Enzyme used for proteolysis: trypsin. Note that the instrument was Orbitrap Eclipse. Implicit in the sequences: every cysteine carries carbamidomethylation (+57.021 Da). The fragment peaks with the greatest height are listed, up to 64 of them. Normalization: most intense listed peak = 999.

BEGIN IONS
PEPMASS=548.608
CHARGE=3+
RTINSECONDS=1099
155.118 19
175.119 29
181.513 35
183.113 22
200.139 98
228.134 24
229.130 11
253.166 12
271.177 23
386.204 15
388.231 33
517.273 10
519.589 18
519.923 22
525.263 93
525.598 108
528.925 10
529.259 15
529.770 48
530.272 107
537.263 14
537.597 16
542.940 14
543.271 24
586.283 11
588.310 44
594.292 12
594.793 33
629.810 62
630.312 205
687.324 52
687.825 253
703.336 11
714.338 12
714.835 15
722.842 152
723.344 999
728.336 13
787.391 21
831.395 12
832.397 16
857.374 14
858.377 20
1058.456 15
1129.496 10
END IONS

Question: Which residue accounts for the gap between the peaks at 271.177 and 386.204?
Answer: The spacing of 115.027 matches aspartate (D), whose residue mass is 115.027.

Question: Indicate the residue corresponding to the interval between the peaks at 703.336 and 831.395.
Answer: The gap is 128.059, which matches glutamine (Q), residue mass 128.059.

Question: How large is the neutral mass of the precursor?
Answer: It is 1642.802 Da, since (m/z − 1.00728) × 3 gives that value.

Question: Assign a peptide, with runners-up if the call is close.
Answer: AKADAEARQDAEAAAR
Posterior probability: 99%

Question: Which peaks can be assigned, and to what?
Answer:
- y1 +R, 175.119
- y4 +AAA, 388.231
- y5 +E, 517.273
- y6 +A, 588.310
- y7 +D, 703.336
- y8 +Q, 831.395
- y10++ +AR, 529.770
- y11++ +E, 594.292
- y12++ +A, 629.810
- y13++ +D, 687.324
- y14++ +A, 722.842
- b2 +AK, 200.139
- b3 +A, 271.177
- b4 +D, 386.204
- b6 +AE, 586.283
- y2-NH3, 229.130
- b2-NH3, 183.113
- b3-H2O, 253.166

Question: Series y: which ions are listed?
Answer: y1, y4, y5, y6, y7, y8, y10, y11, y12, y13 and y14.

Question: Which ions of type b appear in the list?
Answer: b2, b3, b4 and b6.

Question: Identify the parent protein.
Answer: Uncharacterized protein (CHLRE_07g354850v5, A0A2K3DLM1), residues 1150 to 1165.

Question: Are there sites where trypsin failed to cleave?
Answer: 2 missed, following K2 and R8.